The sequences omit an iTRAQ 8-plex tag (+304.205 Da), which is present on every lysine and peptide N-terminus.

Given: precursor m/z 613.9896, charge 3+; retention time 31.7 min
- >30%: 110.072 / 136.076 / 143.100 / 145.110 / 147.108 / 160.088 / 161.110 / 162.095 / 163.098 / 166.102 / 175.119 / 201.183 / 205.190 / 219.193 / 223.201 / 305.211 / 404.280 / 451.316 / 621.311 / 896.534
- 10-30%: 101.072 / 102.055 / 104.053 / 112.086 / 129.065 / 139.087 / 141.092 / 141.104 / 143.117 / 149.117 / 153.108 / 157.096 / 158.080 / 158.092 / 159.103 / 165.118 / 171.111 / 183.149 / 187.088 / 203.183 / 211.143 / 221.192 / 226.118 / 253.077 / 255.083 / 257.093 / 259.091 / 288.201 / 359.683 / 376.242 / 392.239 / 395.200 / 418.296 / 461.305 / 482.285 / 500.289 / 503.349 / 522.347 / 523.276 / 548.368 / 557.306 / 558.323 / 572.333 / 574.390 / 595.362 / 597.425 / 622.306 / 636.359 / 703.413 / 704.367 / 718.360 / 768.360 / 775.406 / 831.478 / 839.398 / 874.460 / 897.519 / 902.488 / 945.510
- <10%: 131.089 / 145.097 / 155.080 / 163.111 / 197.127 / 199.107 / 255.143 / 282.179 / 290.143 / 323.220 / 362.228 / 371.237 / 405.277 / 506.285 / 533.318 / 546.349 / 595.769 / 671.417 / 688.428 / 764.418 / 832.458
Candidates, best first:
#1 SNDPIAVAFGEM(+15.99)LR (probable)
Mods: oxidation on M12 | Calculated monoisotopic mass: 1838.9503 Da | Precursor mass error: -1.8 ppm | Intensity explained: 21% | Bonds covered: 9 of 13 | Taxon: Acanthochromis polyacanthus | Precursor neutral mass: 1838.947 Da | Order not fixed by the main ion series: I5-A6, F9-M12
Identified fragments: 102.055 = Imm-E, 104.053 = Imm-M, 112.086 = Imm-R-NH3, 158.092 = y1-NH3, 175.119 = y1, 288.201 = y2, 305.211 = tag ion, 371.237 = y3-CH4SO, 392.239 = b1, 506.285 = b2, 621.311 = b3, 704.367 = y6-CH4SO, 718.360 = b4, 768.360 = y6, 775.406 = y7-CH4SO, 839.398 = y7, 902.488 = b6, 945.510 = y9-CH4SO

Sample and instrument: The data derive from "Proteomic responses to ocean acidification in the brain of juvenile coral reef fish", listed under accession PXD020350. Species of origin: Acanthochromis polyacanthus. Sample details: material: whole brain; time: juvenile, 5 weeks old; extract: protein, tryptic peptides, SCX fractionated; mixed channels: control and elevated CO2 (short-term, long-term, inter-generational) for sensitive and tolerant parental phenotypes. Enzymatic digestion was performed using trypsin. Note that the instrument was Q Exactive HF.